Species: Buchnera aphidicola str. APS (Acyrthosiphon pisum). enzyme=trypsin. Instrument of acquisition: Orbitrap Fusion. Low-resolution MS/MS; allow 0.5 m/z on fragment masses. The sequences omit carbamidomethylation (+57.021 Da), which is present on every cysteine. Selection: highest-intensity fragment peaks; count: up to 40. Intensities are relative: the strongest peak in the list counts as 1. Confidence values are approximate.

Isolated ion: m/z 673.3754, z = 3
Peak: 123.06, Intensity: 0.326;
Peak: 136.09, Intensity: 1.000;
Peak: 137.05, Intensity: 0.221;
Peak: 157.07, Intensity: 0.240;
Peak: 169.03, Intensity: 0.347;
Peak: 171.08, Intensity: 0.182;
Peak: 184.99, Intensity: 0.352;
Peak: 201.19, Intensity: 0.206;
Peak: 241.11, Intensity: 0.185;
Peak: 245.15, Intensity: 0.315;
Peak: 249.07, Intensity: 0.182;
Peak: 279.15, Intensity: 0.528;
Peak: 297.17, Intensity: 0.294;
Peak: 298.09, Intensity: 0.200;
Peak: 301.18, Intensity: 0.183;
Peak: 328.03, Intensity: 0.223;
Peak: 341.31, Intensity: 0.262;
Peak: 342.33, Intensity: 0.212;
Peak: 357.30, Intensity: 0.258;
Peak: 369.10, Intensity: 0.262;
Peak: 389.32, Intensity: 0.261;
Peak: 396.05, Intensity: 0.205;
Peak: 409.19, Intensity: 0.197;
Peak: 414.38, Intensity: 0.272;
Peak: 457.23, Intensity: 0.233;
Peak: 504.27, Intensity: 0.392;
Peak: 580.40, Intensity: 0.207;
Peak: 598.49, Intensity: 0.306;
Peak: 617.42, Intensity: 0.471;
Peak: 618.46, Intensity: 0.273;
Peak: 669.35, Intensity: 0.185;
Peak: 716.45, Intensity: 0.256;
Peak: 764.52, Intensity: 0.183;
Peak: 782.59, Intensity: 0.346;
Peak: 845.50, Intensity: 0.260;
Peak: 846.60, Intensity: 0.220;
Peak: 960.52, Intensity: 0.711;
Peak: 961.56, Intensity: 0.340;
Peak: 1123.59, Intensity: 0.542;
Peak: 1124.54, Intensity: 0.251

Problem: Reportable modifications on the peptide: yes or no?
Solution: No, nothing to report.

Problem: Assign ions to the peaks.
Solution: 389.32 (y3 +LEK) | 504.27 (y4 +D) | 617.42 (y5 +L) | 716.45 (y6 +V) | 845.50 (y7 +E) | 960.52 (y8 +D) | 1123.59 (y9 +Y) | 598.49 (b6) | 782.59 (b8 +LA) | 580.40 (b6-H2O) | 764.52 (b8-H2O) | 157.07 (a2) | 136.09 (Imm-Y) | 961.56 (y8 isotope) | 1124.54 (y9 isotope)

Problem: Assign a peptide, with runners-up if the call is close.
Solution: IATQIALALYDEVLDLEK
Confidence: confident